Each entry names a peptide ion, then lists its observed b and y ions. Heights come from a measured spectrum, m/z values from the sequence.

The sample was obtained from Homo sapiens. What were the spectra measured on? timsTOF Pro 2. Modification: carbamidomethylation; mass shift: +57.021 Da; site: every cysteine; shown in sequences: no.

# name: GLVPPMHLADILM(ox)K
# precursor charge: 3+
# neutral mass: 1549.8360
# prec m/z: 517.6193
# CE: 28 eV
m/e I(rel) assignment
478.765 64 y8 2+
635.343 27 y5
641.338 100 y11 2+
690.873 57 y12 2+
706.380 10 y6
819.464 31 y7
1184.617 29 y10

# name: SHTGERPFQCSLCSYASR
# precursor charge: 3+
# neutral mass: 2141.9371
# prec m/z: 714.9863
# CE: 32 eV
m/e I(rel) assignment
383.167 70 b4
552.234 75 y9 2+
600.764 100 b10 2+
700.822 16 b12 2+
743.314 79 y6
816.375 91 y13 2+
909.406 96 y15 2+
959.930 59 y16 2+
1103.461 72 y9

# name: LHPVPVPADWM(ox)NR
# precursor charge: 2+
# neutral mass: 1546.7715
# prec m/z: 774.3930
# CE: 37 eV
m/e I(rel) assignment
251.150 79 b2
348.203 94 b3
447.271 100 b4
544.324 100 b5
622.277 45 y4
643.393 99 b6
811.482 97 b8
905.393 97 y7
1004.462 95 y8
1101.515 95 y9
1297.636 58 y11

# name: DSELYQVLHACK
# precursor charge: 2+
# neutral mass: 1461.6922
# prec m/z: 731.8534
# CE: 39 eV
m/e I(rel) assignment
203.066 23 b2
307.143 24 y2
332.109 100 b3
378.181 34 y3
445.193 37 b4
515.240 34 y4
608.256 42 b5
628.324 34 y5
727.392 44 y6
736.315 13 b6
835.383 21 b7
855.451 43 y7
948.467 16 b8
1018.514 44 y8
1085.526 33 b9
1131.598 22 y9

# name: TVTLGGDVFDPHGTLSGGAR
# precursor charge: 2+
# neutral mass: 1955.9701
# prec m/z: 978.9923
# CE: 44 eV
m/e I(rel) assignment
201.123 100 b2
415.255 37 b4
447.231 26 y5
718.384 41 y8
743.393 58 b8
855.443 40 y9
952.496 49 y10
1005.489 54 b10
1067.523 29 y11
1239.600 48 b12

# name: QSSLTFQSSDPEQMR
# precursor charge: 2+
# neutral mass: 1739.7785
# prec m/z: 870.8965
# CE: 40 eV
m/e I(rel) assignment
303.130 61 b3
434.218 54 y3
517.262 47 b5
660.313 42 y5
664.330 38 b6
775.340 47 y6
792.389 65 b7
862.372 75 y7
949.404 100 y8
966.453 25 b9
1077.463 31 y9
1081.480 41 b10
1224.531 27 y10
1325.579 46 y11

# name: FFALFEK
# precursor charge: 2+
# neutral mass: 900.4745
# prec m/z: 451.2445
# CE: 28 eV
m/e I(rel) assignment
276.155 90 y2
366.181 94 b3
423.224 58 y3
536.308 100 y4
607.345 69 y5
754.413 80 y6

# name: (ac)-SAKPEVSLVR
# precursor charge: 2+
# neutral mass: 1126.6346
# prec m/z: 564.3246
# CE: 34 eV
m/e I(rel) assignment
329.182 15 b3
387.271 18 y3
426.235 9 b4
474.303 17 y4
555.277 22 b5
573.372 18 y5
654.346 7 b6
702.414 9 y6
799.467 100 y7
927.562 11 y8
998.599 16 y9

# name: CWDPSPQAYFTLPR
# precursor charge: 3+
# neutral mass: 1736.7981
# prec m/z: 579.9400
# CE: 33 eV
m/e I(rel) assignment
272.172 36 y2
347.117 25 b2
385.256 46 y3
398.721 35 y6 2+
462.144 27 b3
486.303 64 y4
546.795 23 y9 2+
559.197 29 b4
633.372 100 y5
646.229 32 b5
743.282 32 b6
796.435 40 y6
867.472 45 y7
871.340 16 b7
942.377 17 b8
995.531 14 y8